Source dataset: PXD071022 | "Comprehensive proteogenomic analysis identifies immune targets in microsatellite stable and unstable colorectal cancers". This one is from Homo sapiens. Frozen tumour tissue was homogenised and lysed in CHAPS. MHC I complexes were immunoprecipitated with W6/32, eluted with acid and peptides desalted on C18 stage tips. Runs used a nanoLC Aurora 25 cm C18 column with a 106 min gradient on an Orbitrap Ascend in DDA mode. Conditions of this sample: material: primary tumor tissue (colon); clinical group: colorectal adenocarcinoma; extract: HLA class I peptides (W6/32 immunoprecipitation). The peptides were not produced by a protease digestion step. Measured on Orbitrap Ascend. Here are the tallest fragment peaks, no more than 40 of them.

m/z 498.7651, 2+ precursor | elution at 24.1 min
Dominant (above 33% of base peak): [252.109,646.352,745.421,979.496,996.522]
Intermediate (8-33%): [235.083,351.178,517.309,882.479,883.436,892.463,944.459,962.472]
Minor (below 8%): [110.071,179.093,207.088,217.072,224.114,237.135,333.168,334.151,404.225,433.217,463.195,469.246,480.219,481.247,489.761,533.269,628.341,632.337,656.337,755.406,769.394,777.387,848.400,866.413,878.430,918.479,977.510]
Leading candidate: NHVEGTARL
Chance of being right: 0.99
Theoretical neutral mass: 995.5148 Da
Precursor mass error: +0.8 ppm
Intensity explained: 70%
Bonds covered: 5 of 8
Order not fixed by the main ion series: G5-R8
Peaks accounted for: 996.52 precursor; 745.42 y(7); 646.35 y(6); 252.11 b(2); 235.08 b(2)-NH3; 882.48 y(8); 517.31 y(5); 351.18 b(3); 110.07 imm H; 628.34 y(6)-H2O; 848.40 b(8)-NH3; 334.15 b(3)-NH3; 224.11 a(2); 480.22 b(4); 333.17 b(3)-H2O; 237.14 int(HV); 463.20 b(4)-NH3; 433.22 b(8) 2+; 489.76 precursor-H2O 2+